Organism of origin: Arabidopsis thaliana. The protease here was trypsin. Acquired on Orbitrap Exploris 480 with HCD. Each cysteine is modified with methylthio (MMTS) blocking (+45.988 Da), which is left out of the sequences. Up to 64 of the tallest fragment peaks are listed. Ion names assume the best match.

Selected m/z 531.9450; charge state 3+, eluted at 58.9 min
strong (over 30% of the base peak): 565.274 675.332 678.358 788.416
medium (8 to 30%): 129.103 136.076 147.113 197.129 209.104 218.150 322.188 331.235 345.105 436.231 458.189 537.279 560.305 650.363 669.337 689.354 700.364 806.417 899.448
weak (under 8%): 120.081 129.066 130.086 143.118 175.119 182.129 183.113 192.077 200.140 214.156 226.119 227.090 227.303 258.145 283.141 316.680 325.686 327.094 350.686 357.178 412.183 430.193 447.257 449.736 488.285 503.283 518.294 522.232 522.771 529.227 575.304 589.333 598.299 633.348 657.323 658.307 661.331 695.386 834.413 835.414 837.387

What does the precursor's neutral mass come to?
Applying (m/z − 1.00728) × 3 yields 1592.813 Da.

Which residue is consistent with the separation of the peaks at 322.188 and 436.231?
Delta = 114.043; match: asparagine (N) (residue mass 114.043).

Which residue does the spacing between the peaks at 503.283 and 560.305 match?
The spacing comes out at 57.022. That corresponds to glycine (G), residue mass 57.021.

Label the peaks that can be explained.
147.113,y(1) +K
218.150,y(2) +A
331.235,y(3) +I
503.283,y(5) +GD
560.305,y(6) +G
675.332,y(7) +N[Deamidated]
788.416,y(8) +I
209.104,b(2) +AH
322.188,b(3) +L
436.231,b(4) +N
565.274,b(5) +E
283.141,b(5)^2
678.358,b(6) +I
806.417,b(7) +Q
129.103,y(1)-H2O
130.086,y(1)-NH3
200.140,y(2)-H2O
657.323,y(7)-H2O
658.307,y(7)-NH3
899.448,y(9)-NH3
449.736,y(9)-H2O^2
661.331,b(6)-NH3
537.279,b(10)-H2O^2
650.363,a(6)
345.105,int(N[Deamidated]GGD)
357.178,int(LNE)

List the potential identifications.
AHLNEIQIN[Deamidated]GGDIAK 99%

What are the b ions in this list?
b2, b3, b4, b5, b6 and b7.